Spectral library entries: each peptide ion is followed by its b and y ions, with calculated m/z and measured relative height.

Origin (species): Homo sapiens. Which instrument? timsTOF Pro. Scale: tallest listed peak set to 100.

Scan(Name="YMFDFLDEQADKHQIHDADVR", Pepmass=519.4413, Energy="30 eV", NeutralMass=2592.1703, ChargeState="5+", ions={274.187: (100, "y2"), 295.111: (61, "b2"), 356.672: (31, "y6^2"), 389.214: (7, "y3"), 442.180: (14, "b3"), 460.251: (31, "y4"), 477.244: (28, "y8^2"), 545.773: (38, "y9^2"), 557.206: (41, "b4"), 575.278: (46, "y5"), 609.821: (26, "y10^2"), 667.334: (13, "y11^2"), 702.853: (40, "y12^2"), 704.275: (32, "b5"), 712.337: (97, "y6"), 752.327: (31, "b12^2"), 766.882: (7, "y13^2"), 817.359: (30, "b6"), 825.421: (56, "y7"), 888.917: (41, "y15^2"), 941.427: (7, "b15^2"), 953.480: (23, "y8"), 1090.539: (6, "y9")})

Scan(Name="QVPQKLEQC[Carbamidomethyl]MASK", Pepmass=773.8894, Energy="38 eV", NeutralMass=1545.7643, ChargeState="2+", ions={234.145: (46, "y2"), 305.182: (96, "y3"), 436.222: (21, "y4"), 453.246: (80, "b4"), 596.253: (41, "y5"), 694.425: (100, "b6"), 724.312: (45, "y6"), 853.354: (25, "y7"), 966.438: (21, "y8"), 1094.533: (48, "y9"), 1313.634: (100, "b11"), 1319.645: (52, "y11")})

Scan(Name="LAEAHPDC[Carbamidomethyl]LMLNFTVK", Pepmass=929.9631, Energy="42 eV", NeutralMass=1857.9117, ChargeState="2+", ions={246.181: (100, "y2"), 314.171: (57, "b3"), 494.297: (57, "y4"), 522.267: (59, "b5"), 608.340: (15, "y5"), 721.424: (47, "y6"), 734.347: (66, "b7"), 852.465: (29, "y7"), 1240.606: (13, "y10"), 1251.586: (56, "b11"), 1337.659: (13, "y11")})

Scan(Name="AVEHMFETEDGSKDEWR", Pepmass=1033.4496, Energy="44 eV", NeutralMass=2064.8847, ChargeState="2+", ions={361.198: (97, "y2"), 437.214: (95, "b4"), 490.241: (95, "y3"), 568.255: (100, "b5"), 715.323: (88, "b6"), 733.363: (41, "y5"), 877.416: (80, "y7"), 1121.486: (38, "y9"), 1189.483: (31, "b10"), 1222.533: (16, "y10"), 1351.576: (38, "y11"), 1498.645: (64, "y12")})

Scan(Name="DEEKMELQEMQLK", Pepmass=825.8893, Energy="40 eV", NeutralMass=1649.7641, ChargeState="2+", ions={245.077: (56, "b2"), 260.197: (89, "y2"), 374.119: (38, "b3"), 388.255: (100, "y3"), 502.214: (36, "b4"), 519.296: (59, "y4"), 633.255: (69, "b5"), 648.339: (89, "y5"), 762.297: (70, "b6"), 776.397: (98, "y6"), 875.382: (36, "b7"), 889.481: (70, "y7"), 1003.440: (33, "b8"), 1018.524: (39, "y8"), 1132.483: (16, "b9"), 1149.564: (42, "y9"), 1504.666: (83, "b12")})

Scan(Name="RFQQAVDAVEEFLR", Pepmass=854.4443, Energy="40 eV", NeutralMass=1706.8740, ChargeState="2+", ions={435.271: (78, "y3"), 564.314: (49, "y4"), 693.357: (94, "y5"), 730.399: (63, "b6"), 845.426: (40, "b7"), 863.462: (100, "y7"), 916.464: (42, "b8"), 978.489: (21, "y8"), 1015.532: (48, "b9"), 1144.575: (36, "b10"), 1148.595: (39, "y10")})